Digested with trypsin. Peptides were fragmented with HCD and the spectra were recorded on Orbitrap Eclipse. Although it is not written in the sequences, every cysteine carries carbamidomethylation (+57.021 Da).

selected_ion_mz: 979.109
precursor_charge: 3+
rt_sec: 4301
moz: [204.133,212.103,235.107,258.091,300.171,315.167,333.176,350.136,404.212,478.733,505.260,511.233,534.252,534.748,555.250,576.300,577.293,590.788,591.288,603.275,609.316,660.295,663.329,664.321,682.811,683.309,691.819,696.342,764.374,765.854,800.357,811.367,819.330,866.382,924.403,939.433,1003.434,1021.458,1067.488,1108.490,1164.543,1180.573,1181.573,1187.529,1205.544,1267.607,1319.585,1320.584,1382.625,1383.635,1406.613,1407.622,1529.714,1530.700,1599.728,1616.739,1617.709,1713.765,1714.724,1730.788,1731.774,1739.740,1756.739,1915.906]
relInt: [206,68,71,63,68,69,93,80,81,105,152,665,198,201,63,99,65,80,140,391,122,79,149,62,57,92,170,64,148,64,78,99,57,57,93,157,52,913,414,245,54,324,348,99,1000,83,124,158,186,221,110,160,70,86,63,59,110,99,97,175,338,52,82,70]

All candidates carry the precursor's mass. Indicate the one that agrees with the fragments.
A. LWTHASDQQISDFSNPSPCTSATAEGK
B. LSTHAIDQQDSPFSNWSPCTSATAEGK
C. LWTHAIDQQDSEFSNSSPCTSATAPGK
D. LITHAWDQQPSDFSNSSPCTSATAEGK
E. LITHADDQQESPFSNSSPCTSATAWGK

Choice A, LWTHASDQQISDFSNPSPCTSATAEGK.

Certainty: 99%
Annotation: 204.133 is y2, 212.103 is internal NP, 235.107 is internal FS, 258.091 is internal PC, 300.171 is b2, 315.167 is y3-H2O, 333.176 is y3, 350.136 is internal SDF, 404.212 is y4, 505.260 is y5, 511.233 is y10 2+, 534.252 is b9 2+, 576.300 is y6, 590.788 is b10 2+, 603.275 is y12 2+, 609.316 is b5, 660.295 is y13 2+, 663.329 is y7, 682.811 is b12-H2O 2+, 683.309 is b12-NH3 2+, 691.819 is b12 2+, 696.342 is b6, 764.374 is y8, 800.357 is b14-NH3 2+, 811.367 is b7, 924.403 is y9, 939.433 is b8, 1003.434 is y10-H2O, 1021.458 is y10, 1067.488 is b9, 1108.490 is y11, 1180.573 is b10, 1181.573 is b10 isotope, 1187.529 is y12-H2O, 1205.544 is y12, 1267.607 is b11, 1319.585 is y13, 1320.584 is y13 isotope, 1382.625 is b12, 1383.635 is b12 isotope, 1406.613 is y14, 1407.622 is y14 isotope, 1529.714 is b13, 1599.728 is b14-NH3, 1616.739 is b14, 1713.765 is b15-NH3, 1730.788 is b15